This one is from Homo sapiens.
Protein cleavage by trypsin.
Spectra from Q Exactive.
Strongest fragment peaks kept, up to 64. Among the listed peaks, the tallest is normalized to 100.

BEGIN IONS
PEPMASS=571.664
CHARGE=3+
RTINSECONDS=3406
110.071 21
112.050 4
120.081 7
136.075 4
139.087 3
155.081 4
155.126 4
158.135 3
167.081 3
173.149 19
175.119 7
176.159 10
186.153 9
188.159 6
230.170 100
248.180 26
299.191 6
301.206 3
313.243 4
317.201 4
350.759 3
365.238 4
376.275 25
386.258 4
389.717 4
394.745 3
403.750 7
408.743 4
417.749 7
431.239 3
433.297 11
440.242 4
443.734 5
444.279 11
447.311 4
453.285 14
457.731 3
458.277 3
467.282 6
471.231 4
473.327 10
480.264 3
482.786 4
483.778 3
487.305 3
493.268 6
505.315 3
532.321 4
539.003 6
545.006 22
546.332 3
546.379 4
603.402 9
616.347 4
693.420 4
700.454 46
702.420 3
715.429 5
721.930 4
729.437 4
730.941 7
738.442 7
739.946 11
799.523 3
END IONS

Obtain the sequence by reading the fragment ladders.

A neutral mass of 1711.970 Da follows from the precursor at m/z 571.664 with charge 3+.

Starting from water plus a proton (19.018), the y series reads from the C-terminus:
y1 376.275: +357.257 = K(+229.16)
y2 433.297: +57.022 = G
y3 546.379: +113.082 = L/I
y4 603.402: +57.023 = G
y5 700.454: +97.052 = P
y6 799.523: +99.069 = V
Subtract the last y ion from the whole peptide (MH+): 913.45 = a gap, not read here

The steps fix [913.45 Da]VPGLGK(tmt), where a mass stands for residues that they leave open. Any L could be I.

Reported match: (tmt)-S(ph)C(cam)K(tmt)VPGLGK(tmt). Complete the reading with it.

913.45 Da is (tmt)-S(ph)C(cam)K(tmt), whose residues add up to 913.450.
The whole peptide comes to 1711.966 Da, against 1711.970 measured.

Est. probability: 99%
Fragment assignments:
whole tag	230.17
y1	376.28
b3-H3PO4^2	408.74
y2	433.30
b3^2	457.73
b4-H3PO4^2	458.28
parent-H3PO4^3	539.00
y3	546.38
y4	603.40
y5	700.45
y6	799.52